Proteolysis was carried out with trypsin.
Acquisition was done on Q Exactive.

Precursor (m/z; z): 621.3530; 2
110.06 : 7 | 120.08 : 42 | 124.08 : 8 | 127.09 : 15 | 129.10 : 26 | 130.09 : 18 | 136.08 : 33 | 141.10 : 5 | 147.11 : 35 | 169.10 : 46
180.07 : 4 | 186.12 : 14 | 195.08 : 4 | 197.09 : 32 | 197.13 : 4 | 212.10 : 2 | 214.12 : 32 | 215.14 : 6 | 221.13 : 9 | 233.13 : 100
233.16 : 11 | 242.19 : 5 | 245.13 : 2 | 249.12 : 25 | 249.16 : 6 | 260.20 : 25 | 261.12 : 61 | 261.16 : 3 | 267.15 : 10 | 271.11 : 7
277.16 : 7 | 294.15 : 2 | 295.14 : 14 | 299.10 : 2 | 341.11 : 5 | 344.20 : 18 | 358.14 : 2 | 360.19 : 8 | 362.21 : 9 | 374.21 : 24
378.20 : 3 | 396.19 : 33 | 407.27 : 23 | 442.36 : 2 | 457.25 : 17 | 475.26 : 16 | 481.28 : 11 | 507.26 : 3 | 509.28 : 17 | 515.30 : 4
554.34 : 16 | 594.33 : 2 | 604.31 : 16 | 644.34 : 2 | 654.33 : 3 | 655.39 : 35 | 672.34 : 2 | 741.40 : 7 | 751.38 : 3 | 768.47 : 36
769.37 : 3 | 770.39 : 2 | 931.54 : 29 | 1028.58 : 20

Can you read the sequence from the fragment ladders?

Neutral mass 1240.691 Da (precursor m/z 621.3530, 2+).

y series, read from the C-terminus, starting from water plus a proton (19.018):
y1 147.11: +128.09 = K
y2 260.20: +113.09 = L/I
y3 407.27: +147.07 = F
y4 554.34: +147.07 = F
y5 655.39: +101.05 = T
y6 768.47: +113.08 = L/I
y7 931.54: +163.07 = Y
y8 1028.58: +97.04 = P
Between the last y ion and the whole peptide (MH+): 213.12 = a gap that could be G + R, or N + V

What the steps support is [213.12]PYLTFFLK; they leave the rest open. L = Leu or Ile.

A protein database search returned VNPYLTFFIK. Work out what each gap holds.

213.12: VN, 213.111 by calculation
The whole peptide comes to 1240.686 Da, against 1240.691 measured.

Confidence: almost certain
Identified fragments: 120.08 imm. F; 768.47 y6; 655.39 y5; 147.11 y1; 136.08 imm. Y; 396.19 int. TFF; 197.09 b2-NH3; 214.12 b2; 931.54 y7; 129.10 y1-H2O; 260.20 y2; 374.21 int. PYL; 407.27 y3; 1028.58 y8; 130.09 y1-NH3; 344.20 int. LTF-H2O; 509.28 int. LTFF; 554.34 y4; 475.26 int. PYLT; 186.12 a2; 362.21 int. LTF; 242.19 y2-H2O; 294.15 b3-NH3